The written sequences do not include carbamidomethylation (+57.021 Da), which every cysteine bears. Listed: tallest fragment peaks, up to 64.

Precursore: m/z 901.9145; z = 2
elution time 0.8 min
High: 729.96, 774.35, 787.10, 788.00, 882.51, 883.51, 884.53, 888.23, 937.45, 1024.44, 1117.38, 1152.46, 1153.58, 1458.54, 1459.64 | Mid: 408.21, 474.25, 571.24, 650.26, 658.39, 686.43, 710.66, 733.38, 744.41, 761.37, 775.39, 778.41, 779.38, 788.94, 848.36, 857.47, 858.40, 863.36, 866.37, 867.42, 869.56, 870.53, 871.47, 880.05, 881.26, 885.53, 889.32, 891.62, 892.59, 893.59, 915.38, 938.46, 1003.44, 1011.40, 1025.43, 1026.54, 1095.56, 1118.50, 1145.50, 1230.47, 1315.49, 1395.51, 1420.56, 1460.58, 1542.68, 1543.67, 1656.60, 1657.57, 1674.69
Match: KSEPMLNDTESYFNK
Certainty: high, 99%
Modifications: none; Molecular formula: C78H119N19O28S; Calculated mass: 1801.8193 Da; Precursor mass error: -2.7 ppm; Share of listed intensity explained: 33%
Fragment ions:
408.21: y3
571.24: y4
658.39: y5 or a6
686.43: b6
729.96: y12^2
787.10: y6
888.23: y7
889.32: y7 13C
892.59: precursor-18^2
915.38: b8
1003.44: y8
1117.38: y9
1118.50: y9 13C
1145.50: b10
1230.47: y10
1395.51: b12
1458.54: y12
1459.64: y12 13C
1542.68: b13
1543.67: b13 13C
1656.60: b14
1657.57: y14-17
1674.69: y14

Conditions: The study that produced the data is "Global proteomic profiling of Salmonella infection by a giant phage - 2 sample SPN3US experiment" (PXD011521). Protease: trypsin. Spectra from LTQ Orbitrap Velos. The fragment scans are low resolution (about ±0.5 m/z).